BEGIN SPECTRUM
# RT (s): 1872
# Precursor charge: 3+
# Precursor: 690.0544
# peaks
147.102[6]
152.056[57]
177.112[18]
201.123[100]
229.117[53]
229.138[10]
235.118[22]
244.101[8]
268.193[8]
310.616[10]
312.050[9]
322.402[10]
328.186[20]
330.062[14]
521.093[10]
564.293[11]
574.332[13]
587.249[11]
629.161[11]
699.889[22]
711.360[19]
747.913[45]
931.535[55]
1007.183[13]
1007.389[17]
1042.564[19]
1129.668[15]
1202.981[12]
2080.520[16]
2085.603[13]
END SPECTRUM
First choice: DIVVFPHMVVPLFVGRDK
P(correct): 90%
Mods: none | Chemical formula: C98H154N24O23S | Mass error: +3.6 ppm | Intensity explained: 49% | Cleavages seen: 5 of 17 | Species: Caulobacter vibrioides | Measured neutral mass: 2067.141 Da | Residues whose order the peaks leave open: D1-I2, V4-M8, P11-F13, V14-K18
Annotation: 201.123 = a2; 229.117 = b2; 235.118 = int PH; 328.186 = b3; 564.293 = int PHMVV; 747.913 = b13^2; 931.535 = y8; 1129.668 = y10

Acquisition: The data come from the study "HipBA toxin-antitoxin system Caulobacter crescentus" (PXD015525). Sample source (organism): Caulobacter vibrioides NA1000. Experimental condition: strain: NA1000; material: cells; genotype: wild type; time: exponential phase; medium: PYE; extract: SCX fraction, IMAC phosphopeptide enrichment. Digestion: trypsin. Peptides were fragmented with HCD and the spectra were recorded on Q Exactive.